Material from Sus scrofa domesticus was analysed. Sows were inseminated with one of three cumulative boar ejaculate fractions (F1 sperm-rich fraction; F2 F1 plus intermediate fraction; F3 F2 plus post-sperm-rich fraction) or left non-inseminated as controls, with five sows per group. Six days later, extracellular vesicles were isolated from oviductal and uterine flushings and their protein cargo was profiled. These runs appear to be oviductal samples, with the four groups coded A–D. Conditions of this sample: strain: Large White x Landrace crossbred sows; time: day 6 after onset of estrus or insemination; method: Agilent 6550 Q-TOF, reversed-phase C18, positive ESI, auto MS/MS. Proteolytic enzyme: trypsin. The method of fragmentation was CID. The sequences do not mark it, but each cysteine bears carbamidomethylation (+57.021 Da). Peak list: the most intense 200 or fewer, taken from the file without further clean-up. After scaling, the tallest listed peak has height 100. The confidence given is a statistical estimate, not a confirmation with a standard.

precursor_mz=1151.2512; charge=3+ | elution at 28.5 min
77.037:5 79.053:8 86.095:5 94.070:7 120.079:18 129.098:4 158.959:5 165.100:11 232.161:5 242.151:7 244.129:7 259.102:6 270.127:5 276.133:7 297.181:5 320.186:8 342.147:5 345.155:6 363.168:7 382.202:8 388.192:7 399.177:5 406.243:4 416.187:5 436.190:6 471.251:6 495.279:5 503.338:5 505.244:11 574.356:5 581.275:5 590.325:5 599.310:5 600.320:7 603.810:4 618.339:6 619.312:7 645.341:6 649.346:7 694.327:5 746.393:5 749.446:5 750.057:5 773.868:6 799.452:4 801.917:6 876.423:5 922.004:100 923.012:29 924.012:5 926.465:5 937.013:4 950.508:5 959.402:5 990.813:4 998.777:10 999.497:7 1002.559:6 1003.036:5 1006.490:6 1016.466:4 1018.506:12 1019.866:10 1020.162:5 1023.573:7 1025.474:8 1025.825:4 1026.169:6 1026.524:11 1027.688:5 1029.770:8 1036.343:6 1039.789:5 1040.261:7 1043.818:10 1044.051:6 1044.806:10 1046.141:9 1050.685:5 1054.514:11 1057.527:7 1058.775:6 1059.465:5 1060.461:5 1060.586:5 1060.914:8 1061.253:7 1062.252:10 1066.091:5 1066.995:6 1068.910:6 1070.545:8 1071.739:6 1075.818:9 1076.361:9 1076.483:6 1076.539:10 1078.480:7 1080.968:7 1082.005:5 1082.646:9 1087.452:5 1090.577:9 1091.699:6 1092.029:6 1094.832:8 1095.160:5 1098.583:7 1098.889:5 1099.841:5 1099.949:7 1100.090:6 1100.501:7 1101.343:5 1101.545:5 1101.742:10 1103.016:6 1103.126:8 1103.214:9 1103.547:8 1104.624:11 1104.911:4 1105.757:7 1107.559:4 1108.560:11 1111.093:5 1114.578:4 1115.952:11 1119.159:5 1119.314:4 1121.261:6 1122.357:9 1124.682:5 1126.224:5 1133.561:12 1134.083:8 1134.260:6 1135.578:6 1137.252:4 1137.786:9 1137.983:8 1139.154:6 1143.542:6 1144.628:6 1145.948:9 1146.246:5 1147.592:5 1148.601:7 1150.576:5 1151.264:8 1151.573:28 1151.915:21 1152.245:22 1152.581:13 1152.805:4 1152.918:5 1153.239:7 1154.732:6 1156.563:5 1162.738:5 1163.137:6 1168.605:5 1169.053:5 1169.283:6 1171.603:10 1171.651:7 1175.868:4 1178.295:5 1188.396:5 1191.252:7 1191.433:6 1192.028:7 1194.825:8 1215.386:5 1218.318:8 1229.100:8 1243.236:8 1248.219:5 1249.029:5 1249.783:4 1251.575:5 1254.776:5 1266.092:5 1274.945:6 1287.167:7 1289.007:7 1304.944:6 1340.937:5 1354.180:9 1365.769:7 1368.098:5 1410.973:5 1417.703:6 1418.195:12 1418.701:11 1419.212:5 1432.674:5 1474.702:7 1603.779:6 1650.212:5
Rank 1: none found